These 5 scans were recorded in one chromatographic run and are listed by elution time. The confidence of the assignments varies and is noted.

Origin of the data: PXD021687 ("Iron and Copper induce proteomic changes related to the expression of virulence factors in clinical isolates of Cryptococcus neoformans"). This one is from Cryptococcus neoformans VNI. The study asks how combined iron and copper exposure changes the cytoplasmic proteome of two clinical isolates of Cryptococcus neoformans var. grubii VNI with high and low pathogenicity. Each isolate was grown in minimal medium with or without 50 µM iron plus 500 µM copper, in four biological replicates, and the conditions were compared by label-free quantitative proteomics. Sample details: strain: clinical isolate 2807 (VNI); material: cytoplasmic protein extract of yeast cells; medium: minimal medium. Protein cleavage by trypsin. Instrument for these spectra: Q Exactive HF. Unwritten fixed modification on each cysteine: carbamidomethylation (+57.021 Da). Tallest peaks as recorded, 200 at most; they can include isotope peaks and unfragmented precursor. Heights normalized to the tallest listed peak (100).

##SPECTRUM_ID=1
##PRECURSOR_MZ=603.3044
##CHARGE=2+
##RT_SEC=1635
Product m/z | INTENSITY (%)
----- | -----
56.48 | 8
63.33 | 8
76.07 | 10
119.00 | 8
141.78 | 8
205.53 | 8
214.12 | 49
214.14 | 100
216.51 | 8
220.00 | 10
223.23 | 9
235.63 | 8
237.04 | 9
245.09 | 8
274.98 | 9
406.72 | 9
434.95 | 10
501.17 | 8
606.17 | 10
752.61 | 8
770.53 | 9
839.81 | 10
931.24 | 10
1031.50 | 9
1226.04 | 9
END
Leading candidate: no confident match

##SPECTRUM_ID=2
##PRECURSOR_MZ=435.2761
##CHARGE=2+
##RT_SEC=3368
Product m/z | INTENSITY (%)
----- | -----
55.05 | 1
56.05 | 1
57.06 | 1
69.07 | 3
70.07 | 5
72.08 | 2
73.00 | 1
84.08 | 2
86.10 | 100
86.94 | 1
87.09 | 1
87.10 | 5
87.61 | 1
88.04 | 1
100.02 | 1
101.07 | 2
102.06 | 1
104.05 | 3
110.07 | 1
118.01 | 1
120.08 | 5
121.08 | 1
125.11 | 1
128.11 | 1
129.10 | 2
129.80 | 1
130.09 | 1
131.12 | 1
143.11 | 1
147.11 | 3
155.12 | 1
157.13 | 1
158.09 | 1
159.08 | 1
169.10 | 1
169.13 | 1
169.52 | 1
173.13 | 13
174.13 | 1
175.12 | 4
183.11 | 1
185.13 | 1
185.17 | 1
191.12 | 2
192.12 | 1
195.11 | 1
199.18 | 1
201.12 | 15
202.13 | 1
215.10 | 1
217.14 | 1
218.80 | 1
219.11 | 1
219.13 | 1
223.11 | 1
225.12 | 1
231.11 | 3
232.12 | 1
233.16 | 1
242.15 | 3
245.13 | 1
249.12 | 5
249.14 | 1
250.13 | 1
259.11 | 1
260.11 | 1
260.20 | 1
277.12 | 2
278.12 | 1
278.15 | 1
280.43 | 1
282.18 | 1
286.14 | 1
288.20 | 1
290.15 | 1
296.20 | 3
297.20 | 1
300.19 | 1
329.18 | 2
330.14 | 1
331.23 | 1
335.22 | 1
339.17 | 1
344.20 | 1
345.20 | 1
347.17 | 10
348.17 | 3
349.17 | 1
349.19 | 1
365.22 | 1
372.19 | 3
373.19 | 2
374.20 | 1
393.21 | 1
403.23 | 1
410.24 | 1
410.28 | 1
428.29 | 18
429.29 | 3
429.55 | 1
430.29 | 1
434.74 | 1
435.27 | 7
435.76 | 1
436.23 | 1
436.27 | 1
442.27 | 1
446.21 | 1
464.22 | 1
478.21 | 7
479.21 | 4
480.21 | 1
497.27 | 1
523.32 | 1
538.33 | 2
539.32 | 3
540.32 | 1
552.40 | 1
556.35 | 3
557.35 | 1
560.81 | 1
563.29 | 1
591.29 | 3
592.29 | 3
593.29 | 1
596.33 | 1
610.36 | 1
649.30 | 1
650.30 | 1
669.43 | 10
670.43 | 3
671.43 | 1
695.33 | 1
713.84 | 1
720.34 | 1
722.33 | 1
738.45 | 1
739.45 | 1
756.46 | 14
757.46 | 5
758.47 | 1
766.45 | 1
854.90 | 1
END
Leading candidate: not identified

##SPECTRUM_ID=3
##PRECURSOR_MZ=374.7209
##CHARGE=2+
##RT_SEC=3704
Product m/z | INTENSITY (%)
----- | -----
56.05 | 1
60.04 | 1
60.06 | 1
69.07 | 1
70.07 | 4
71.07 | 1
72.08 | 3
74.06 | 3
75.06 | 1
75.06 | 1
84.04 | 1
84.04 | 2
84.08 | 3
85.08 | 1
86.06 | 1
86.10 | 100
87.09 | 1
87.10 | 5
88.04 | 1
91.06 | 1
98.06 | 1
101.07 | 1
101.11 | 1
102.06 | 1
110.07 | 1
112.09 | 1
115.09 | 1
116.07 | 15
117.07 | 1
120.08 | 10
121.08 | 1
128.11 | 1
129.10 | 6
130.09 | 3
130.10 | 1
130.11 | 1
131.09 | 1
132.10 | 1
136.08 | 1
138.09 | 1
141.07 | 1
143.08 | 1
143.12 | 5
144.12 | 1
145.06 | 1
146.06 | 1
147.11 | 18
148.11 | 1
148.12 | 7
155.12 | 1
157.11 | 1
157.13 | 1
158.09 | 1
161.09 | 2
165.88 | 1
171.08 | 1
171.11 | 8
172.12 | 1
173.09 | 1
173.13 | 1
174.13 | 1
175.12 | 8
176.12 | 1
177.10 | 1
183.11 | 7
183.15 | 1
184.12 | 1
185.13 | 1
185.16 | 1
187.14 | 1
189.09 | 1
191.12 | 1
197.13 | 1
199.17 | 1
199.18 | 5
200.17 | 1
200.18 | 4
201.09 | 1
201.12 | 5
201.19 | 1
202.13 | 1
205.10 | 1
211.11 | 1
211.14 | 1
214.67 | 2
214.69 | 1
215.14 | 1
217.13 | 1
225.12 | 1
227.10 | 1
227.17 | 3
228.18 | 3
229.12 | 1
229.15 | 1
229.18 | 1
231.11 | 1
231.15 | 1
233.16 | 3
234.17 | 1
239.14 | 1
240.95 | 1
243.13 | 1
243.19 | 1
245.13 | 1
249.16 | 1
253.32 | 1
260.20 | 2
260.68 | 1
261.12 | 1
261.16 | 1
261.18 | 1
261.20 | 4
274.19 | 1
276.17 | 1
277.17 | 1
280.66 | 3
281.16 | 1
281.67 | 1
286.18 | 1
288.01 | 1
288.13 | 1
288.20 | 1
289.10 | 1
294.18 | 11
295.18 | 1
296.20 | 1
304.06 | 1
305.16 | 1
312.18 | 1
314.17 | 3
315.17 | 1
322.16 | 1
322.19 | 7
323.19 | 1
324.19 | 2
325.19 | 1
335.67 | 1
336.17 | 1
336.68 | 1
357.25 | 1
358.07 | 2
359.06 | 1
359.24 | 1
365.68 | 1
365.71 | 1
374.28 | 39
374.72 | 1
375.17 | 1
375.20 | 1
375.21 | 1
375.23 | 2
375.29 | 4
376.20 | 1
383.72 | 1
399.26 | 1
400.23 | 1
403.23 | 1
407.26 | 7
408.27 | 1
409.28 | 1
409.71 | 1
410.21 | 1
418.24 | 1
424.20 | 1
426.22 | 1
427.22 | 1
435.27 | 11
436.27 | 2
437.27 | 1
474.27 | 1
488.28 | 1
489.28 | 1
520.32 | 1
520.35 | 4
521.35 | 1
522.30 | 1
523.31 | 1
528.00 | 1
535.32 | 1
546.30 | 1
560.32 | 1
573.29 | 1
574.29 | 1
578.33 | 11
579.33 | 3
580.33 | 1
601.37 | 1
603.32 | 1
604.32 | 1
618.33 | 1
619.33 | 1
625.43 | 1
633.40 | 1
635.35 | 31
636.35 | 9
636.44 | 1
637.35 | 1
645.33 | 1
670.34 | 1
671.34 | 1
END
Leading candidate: unassigned

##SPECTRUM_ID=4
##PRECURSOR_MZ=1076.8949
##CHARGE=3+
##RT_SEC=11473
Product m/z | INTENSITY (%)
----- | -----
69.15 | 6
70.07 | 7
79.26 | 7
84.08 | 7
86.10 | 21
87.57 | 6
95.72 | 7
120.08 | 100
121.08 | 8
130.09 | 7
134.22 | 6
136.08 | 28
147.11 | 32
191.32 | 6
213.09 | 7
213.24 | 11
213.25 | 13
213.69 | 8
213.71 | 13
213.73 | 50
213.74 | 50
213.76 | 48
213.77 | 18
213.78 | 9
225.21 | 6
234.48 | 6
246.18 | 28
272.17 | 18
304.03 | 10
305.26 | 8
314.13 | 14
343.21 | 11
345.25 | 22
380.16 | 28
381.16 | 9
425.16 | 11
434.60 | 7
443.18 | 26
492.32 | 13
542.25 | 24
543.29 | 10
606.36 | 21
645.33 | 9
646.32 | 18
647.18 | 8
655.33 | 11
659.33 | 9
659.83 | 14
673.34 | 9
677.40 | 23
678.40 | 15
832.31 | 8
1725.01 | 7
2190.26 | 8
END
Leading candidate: unknown

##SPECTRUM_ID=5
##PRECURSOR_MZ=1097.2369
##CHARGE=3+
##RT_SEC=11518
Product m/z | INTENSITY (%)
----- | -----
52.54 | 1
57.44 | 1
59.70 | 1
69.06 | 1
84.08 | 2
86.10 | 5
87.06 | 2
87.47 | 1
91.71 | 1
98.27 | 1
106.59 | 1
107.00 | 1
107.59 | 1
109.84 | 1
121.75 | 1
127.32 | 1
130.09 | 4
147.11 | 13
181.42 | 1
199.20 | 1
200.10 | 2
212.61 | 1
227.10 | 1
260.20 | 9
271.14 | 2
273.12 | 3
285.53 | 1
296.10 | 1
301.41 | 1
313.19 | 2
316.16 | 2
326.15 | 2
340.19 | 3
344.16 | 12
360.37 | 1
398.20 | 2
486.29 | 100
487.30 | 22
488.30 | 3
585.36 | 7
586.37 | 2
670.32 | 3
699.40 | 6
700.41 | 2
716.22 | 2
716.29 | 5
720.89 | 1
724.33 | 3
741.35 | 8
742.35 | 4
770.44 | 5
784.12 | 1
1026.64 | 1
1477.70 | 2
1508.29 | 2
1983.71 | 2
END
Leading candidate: none found